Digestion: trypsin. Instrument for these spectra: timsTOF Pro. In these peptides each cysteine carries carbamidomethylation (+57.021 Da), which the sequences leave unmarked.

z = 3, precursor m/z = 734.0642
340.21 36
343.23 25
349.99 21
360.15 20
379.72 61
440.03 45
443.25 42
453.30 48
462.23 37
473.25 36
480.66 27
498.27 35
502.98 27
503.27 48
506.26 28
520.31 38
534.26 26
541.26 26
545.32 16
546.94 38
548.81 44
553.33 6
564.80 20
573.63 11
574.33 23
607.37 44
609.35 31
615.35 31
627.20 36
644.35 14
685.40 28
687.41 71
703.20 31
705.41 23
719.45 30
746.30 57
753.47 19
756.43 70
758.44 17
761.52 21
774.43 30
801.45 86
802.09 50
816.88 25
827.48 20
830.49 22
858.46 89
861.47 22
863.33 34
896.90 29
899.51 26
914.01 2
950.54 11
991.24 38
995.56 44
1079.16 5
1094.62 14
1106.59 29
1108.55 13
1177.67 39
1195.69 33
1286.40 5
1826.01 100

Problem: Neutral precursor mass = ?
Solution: 2199.171 Da, obtained as 3 × (m/z − 1.00728).

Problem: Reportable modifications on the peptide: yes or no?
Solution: No, none.

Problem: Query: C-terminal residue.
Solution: K = lysine.

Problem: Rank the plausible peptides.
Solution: LDFPVLAAPAVTFGDITEVPK
Reliability: 0.99

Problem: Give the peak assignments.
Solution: y3 = 343.23; DFP internal = 360.15; ITEV internal = 443.25; b4 = 473.25; y9^2 = 503.27; b6 = 685.40; b7 = 756.43; y7 = 801.45; b8 = 827.48; y8 = 858.46; b10 = 995.56; b11 = 1094.62; y10 = 1106.59; b12-H2O = 1177.67; b12 = 1195.69